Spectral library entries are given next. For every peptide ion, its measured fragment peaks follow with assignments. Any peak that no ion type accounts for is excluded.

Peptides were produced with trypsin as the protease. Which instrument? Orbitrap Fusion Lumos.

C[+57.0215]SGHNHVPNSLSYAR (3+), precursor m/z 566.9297
110.071	3	H immonium
136.075	9	Y immonium
175.118	6	y1+
212.103	9	int(PN)
220.076	3	a2+
299.136	6	int(PNS)
304.129	5	int(SYA-H2O)
322.138	32	int(SYA)
396.658	5	b7++
409.214	5	y3+
445.723	4	y8-NH3++
496.252	19	y4+
556.189	5	b5+
609.333	5	y5+
665.255	39	a6+
676.231	7	b6-NH3+
693.249	62	b6+
696.364	22	y6+
792.320	18	b7+
810.409	24	y7+
890.445	8	y8-NH3+
907.463	100	y8+
How sure: near certain, 99%

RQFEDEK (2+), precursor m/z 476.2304
102.055	9	E immonium
112.087	1	R-NH3 immonium
129.102	27	y1-H2O+
130.086	17	y1-NH3+
147.113	20	y1+
217.082	1	int(ED-CO)
245.076	1	int(ED)
258.144	40	y2-H2O+
268.139	2	b2-NH3+
276.155	23	y2+
285.166	4	b2+
373.173	1	y3-H2O+
391.182	3	y3+
404.241	3	a3+
432.236	4	b3+
467.224	3	prec-H2O++
467.718	4	prec-NH3++
533.284	3	a4+
544.252	3	b4-NH3+
561.276	12	b4+
658.292	2	b5-H2O+
659.277	13	b5-NH3+
676.304	100	b5+
777.348	13	a6+
788.327	2	b6-NH3+
805.345	21	b6+
951.449	59	prec+
How sure: near certain, 98%

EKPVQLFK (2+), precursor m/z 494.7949
101.070	2	Q immonium
120.081	5	F immonium
129.102	89	y1-H2O+
130.086	5	y1-NH3+
147.113	10	y1+
169.133	6	int(PV-CO)
197.128	4	int(PV)
214.154	1	int(QL-CO)
228.135	1	int(VQ)
240.134	39	b2-H2O+
242.149	2	int(QL)
258.144	2	b2+
294.181	15	y2+
325.186	28	int(PVQ)
341.217	1	int(VQL)
389.219	2	int(QLF)
407.264	9	y3+
430.271	2	y7++
436.254	1	b4-H2O+
438.271	18	int(PVQL)
517.314	3	y4-H2O+
518.299	6	y4-NH3+
535.323	11	y4+
564.312	1	b5-H2O+
585.337	6	int(PVQLF)
634.390	7	y5+
677.396	1	b6-H2O+
714.422	1	y6-NH3+
731.444	100	y6+
How sure: near certain, 99%